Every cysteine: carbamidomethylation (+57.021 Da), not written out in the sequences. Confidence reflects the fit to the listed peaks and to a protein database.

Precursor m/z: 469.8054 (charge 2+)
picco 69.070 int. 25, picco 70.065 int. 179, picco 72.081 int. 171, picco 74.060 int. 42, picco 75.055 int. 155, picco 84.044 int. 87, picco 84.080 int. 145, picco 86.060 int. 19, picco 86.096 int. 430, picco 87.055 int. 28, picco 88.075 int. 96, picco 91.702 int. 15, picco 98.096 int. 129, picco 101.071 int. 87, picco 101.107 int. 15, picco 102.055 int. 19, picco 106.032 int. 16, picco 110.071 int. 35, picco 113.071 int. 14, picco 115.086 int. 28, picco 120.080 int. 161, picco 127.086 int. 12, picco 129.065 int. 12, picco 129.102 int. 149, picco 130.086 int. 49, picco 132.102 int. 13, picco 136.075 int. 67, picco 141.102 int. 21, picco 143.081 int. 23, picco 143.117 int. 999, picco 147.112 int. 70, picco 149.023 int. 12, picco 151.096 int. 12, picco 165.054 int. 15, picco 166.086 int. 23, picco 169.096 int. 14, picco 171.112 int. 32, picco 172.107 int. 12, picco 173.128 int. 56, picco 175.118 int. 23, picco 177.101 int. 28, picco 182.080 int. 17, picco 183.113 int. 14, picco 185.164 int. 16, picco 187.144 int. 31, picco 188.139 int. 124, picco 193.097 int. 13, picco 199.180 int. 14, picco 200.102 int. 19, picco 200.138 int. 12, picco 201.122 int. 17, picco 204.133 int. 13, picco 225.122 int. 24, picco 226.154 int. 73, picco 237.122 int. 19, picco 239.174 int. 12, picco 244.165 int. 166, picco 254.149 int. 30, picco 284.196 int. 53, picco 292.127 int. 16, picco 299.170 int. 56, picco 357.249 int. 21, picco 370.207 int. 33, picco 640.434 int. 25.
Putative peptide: no peptide assigned

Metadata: Digested with trypsin. Tandem mass spectra were obtained by HCD.